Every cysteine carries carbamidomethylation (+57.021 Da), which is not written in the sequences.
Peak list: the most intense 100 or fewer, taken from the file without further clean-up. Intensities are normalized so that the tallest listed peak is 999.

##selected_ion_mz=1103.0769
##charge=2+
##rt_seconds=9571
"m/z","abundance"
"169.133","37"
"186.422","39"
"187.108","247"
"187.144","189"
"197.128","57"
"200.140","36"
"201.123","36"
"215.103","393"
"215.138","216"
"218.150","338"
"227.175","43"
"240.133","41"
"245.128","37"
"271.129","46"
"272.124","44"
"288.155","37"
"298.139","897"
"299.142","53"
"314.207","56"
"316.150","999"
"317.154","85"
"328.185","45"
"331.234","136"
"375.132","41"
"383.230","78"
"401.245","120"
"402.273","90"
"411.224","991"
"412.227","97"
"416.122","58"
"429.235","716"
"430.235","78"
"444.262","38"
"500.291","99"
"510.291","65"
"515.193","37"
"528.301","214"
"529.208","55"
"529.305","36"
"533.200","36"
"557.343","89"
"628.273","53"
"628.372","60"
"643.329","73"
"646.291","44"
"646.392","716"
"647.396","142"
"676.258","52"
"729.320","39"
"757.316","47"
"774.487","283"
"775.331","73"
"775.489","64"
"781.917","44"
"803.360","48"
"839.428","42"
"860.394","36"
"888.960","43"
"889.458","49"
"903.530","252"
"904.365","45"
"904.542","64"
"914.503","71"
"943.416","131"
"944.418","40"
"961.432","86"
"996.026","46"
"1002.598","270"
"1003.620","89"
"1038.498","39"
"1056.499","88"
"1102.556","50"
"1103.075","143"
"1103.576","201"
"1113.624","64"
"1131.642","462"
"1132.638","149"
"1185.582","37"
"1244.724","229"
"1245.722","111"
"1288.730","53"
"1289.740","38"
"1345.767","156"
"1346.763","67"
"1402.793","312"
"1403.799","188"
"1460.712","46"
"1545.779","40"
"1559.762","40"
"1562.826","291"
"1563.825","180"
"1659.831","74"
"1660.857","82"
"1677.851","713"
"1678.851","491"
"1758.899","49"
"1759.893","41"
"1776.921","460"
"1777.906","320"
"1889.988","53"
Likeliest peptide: DVTIVDCGTIEVEKPFAIAK (prob. 99%)
Elemental formula: C98H161N23O32S
Error: -0.3 ppm
Matched intensity: 86%
Cleavages seen: 16 of 19
Observed mass: 2204.139 Da
Order taken from the database: D1-V2, P15-F16, A19-K20
Assignments:
- a(2), 187.108
- TI-CO internal, 187.144
- TI-H2O internal, 197.128
- y(2)-H2O, 200.140
- y(2)-NH3, 201.123
- b(2), 215.103
- TI internal, 215.138
- y(2), 218.150
- PF internal, 245.128
- a(3), 288.155
- b(3)-H2O, 298.139
- b(3)-H2O iso1, 299.142
- y(3)-NH3, 314.207
- b(3), 316.150
- b(3) iso1, 317.154
- IVD internal, 328.185
- y(3), 331.234
- VDC internal, 375.132
- y(4), 402.273
- b(4)-H2O, 411.224
- b(4)-H2O iso1, 412.227
- b(4), 429.235
- b(4) iso1, 430.235
- KPFA internal, 444.262
- b(5)-H2O, 510.291
- b(5), 528.301
- b(5) iso1, 529.305
- b(6), 643.329
- y(6), 646.392
- y(6) iso1, 647.396
- y(7), 774.487
- y(7) iso1, 775.489
- y(14)²⁺, 781.917
- b(7), 803.360
- y(15)²⁺, 839.428
- y(16)²⁺, 888.960
- y(16)²⁺ iso1, 889.458
- y(8), 903.530
- b(9)-H2O, 943.416
- b(9)-H2O iso1, 944.418
- b(9), 961.432
- y(18)²⁺, 996.026
- y(9), 1002.598
- b(10)-H2O, 1056.499
- prec²⁺, 1103.075
- prec²⁺ iso1, 1103.576
- y(10)-H2O, 1113.624
- y(10), 1131.642
- y(10) iso1, 1132.638
- y(11), 1244.724
- y(11) iso1, 1245.722
- y(12), 1345.767
- y(12) iso1, 1346.763
- y(13), 1402.793
- y(13) iso1, 1403.799
- b(14), 1559.762
- y(14), 1562.826
- y(14) iso1, 1563.825
- y(15)-H2O, 1659.831
- y(15), 1677.851
- y(15) iso1, 1678.851
- y(16)-H2O, 1758.899
- y(16)-H2O iso1, 1759.893
- y(16), 1776.921
- y(17), 1889.988

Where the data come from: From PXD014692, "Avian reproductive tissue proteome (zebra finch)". Material from Taeniopygia guttata was analysed. Conditions of this sample: run type: fraction series; extract: RIPA buffer protein extract, SDS-PAGE in-gel tryptic digest. enzyme=trypsin. Spectra from Q Exactive, fragmentation method HCD.